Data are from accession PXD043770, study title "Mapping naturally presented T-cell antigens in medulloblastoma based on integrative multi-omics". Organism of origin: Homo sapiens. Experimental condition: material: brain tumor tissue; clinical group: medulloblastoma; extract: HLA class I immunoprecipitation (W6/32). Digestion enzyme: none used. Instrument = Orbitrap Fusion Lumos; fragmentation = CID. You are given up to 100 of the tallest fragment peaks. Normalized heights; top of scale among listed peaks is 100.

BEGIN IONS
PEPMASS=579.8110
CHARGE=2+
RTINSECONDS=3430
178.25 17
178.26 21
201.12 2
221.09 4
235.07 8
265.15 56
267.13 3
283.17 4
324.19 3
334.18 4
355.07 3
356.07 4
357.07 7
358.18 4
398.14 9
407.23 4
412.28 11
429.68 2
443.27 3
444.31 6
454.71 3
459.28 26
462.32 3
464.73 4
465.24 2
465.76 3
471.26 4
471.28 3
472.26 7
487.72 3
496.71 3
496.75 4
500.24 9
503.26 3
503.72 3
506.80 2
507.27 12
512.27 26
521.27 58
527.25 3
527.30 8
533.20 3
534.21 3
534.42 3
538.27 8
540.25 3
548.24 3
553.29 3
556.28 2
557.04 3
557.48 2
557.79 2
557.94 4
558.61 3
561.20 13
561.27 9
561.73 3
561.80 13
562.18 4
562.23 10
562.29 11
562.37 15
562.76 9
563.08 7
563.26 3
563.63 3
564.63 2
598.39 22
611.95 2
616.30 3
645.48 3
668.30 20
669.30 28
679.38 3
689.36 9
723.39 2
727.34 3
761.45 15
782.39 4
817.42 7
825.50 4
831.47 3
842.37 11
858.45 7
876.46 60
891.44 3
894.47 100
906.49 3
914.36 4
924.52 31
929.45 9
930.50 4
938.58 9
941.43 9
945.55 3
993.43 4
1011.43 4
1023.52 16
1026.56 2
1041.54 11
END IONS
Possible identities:
1. EVLQTHSVFV, probability 99%
Calculated monoisotopic mass: 1157.6081 Da | Precursor error: -0.5 ppm | Explained intensity: 39% | Cleavages seen: 5 of 9 | Protein match: Ribosome maturation protein SBDS (SBDS, Q9Y3A5) | Position in protein: 49-58 | Protein's organism: Homo sapiens | Observed mass: 1157.607 Da
Ions assigned: 265.15 = y2 | 689.36 = y6 | 817.42 = y7 | 930.50 = y8 | 465.76 = y8++ | 894.47 = b8 | 1041.54 = b9 | 521.27 = b9++ | 324.19 = b3-H2O | 876.46 = b8-H2O | 1023.52 = b9-H2O | 512.27 = b9-H2O++ | 201.12 = a2 | 334.18 = int SVF